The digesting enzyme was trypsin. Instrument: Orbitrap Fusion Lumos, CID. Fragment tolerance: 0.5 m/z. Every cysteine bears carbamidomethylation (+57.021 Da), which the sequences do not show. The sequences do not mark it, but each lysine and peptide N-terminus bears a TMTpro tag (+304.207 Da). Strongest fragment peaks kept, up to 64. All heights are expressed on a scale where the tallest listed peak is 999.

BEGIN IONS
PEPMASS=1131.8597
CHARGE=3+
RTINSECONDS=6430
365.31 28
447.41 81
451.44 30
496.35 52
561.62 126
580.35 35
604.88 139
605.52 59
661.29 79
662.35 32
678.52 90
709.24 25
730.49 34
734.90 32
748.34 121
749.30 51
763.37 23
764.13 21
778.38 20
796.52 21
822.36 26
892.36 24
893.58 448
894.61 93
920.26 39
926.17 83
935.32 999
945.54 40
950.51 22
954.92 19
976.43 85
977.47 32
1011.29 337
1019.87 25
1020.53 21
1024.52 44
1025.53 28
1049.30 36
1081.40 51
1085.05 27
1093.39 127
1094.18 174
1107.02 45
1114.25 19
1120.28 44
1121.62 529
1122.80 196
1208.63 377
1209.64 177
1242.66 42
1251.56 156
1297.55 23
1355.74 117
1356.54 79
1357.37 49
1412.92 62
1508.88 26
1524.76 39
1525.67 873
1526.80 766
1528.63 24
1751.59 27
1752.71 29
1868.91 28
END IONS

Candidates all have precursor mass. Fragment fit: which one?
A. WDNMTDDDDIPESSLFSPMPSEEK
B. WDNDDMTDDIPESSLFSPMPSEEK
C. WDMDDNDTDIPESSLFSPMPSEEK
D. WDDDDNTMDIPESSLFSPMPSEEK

The answer is B.

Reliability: confident, 99%
Ion assignments: 451.44 = y1; 580.35 = y2; 796.52 = y4; 893.58 = y5; 447.41 = y5++; 1024.52 = y6; 1121.62 = y7; 561.62 = y7++; 1208.63 = y8; 604.88 = y8++; 1355.74 = y9; 678.52 = y9++; 734.90 = y10++; 1868.91 = y14; 935.32 = y14++; 1049.30 = y16++; 950.51 = b5; 1081.40 = b6; 1297.55 = b8; 1525.67 = b10; 1093.39 = b16++; 926.17 = y14-H2O++; 1011.29 = b15-H2O++; 894.61 = y5 iso1; 1025.53 = y6 iso1; 1122.80 = y7 iso1; 1209.64 = y8 iso1; 1526.80 = b10 iso1